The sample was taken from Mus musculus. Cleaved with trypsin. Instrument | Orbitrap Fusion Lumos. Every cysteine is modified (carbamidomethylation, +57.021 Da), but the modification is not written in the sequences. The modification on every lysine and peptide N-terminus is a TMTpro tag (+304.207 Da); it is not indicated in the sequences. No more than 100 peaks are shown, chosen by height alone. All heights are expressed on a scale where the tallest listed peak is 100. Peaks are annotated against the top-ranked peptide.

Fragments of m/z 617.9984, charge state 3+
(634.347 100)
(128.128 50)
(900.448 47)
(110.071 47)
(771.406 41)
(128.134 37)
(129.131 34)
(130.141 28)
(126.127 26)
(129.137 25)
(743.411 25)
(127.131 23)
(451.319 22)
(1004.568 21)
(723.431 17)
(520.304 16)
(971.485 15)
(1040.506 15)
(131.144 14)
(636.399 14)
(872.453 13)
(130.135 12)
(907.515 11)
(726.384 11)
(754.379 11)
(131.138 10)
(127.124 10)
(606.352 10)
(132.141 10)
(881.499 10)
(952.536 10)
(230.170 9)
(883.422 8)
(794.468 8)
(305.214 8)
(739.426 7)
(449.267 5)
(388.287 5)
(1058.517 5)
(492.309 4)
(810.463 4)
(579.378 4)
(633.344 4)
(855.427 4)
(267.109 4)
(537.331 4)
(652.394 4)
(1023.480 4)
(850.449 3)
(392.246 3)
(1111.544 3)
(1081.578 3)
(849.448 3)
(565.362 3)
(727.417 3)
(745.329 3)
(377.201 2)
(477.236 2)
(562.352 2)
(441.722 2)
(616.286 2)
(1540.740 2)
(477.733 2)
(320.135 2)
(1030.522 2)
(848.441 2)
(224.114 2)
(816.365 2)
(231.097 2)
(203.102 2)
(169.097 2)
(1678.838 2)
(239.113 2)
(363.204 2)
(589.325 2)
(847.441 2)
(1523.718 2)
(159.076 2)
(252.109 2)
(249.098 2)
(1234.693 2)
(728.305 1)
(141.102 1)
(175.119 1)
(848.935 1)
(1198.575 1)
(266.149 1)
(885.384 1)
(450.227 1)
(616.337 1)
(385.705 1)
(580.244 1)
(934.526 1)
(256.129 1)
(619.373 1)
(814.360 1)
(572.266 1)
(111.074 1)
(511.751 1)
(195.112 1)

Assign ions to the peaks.
* 451.319 = y1 +K
* 579.378 = y2 +Q
* 636.399 = y3 +G
* 723.431 = y4 +S
* 794.468 = y5 +A
* 881.499 = y6 +S
* 952.536 = y7 +A
* 1081.578 = y8 +E
* 392.246 = b1 +S
* 449.267 = b2 +G
* 520.304 = b3 +A
* 634.347 = b4 +N
* 771.406 = b5 +H
* 900.448 = b6 +E
* 971.485 = b7 +A
* 1058.517 = b8 +S
* 562.352 = y2-NH3
* 934.526 = y7-H2O
* 616.337 = b4-H2O
* 754.379 = b5-NH3
* 377.201 = b5-H2O^2
* 883.422 = b6-NH3
* 441.722 = b6-H2O^2
* 477.236 = b7-H2O^2
* 1040.506 = b8-H2O
* 1111.544 = b9-H2O
* 1198.575 = b10-H2O
* 492.309 = a3
* 606.352 = a4
* 743.411 = a5
* 872.453 = a6
* 1030.522 = a8
* 159.076 = int. AS
* 224.114 = int. NH-CO
* 239.113 = int. HE-CO
* 249.098 = int. HE-H2O
* 252.109 = int. NH
* 267.109 = int. HE
* 110.071 = H immonium
* 305.214 = intact tag
* 126.127 = reporter ion
* 127.124 = reporter ion
* 127.131 = reporter ion
* 128.128 = reporter ion
* 128.134 = reporter ion
* 129.131 = reporter ion
* 129.137 = reporter ion
* 130.135 = reporter ion
* 130.141 = reporter ion
* 131.138 = reporter ion
* 131.144 = reporter ion
* 132.141 = reporter ion
* 111.074 = H immonium 13C
* 477.733 = b7-H2O^2 13C

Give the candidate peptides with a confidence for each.
SGANHEASASGQK, very high, 99%

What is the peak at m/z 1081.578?
The peak at m/z 1081.578 is y8: the last 8 residues (EASASGQK), charge 1+.

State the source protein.
Zinc transporter ZIP1 (Slc39a1, Q9QZ03), residues 55 to 67.